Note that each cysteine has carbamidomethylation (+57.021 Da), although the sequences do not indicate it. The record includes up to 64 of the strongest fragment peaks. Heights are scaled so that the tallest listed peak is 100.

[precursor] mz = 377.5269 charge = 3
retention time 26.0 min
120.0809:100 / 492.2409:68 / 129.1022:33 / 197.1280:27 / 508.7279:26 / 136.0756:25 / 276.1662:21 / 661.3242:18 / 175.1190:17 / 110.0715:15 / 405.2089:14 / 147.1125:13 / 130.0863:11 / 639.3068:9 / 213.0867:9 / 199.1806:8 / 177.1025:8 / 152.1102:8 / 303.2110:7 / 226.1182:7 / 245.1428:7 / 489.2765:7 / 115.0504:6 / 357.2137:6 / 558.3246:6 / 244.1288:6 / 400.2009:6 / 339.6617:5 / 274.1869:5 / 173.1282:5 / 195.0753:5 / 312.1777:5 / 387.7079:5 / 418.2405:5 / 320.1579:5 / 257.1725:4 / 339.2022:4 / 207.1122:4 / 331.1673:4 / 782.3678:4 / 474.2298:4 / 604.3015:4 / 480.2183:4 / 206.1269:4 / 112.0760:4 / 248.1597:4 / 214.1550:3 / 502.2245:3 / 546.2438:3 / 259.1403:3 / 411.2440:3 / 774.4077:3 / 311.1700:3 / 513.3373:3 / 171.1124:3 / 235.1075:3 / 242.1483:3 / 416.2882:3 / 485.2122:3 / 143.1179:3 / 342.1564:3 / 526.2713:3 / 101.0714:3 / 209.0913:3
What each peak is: y1 at 175.1190, y2 at 303.2110, y2^2 at 152.1102, y4 at 489.2765, y4^2 at 245.1428, y5 at 604.3015
Candidate: AAGGNRDGEKR (fairly confident)
Modified residues: none; Chemical formula: C43H75N19O17; Theoretical neutral mass: 1129.5588 Da; Error: +0.0 ppm; Backbone bonds with an ion: 4 of 10; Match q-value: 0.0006; Source protein: Ribosome biogenesis protein NOP53 (Nop53, Q8BK35); Taxon: Mus musculus; Precursor neutral mass: 1129.559 Da
Another precursor seems to contribute: DKIIGDADRK/3 at m/z 377.54, with y1 at 147.1125, b2 at 244.1288, b3 at 357.2137, y3 at 418.2405, y6 at 661.3242, y7 at 774.4077

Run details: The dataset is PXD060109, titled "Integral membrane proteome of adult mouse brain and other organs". Biological source: Mus musculus. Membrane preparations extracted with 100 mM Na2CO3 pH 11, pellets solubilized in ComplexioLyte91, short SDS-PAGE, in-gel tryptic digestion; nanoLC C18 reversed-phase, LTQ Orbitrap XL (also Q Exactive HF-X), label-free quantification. Conditions of this sample: genotype: wild type; material: forebrain; extract: integral membrane fraction (carbonate-extracted); time: adult. Digested with trypsin.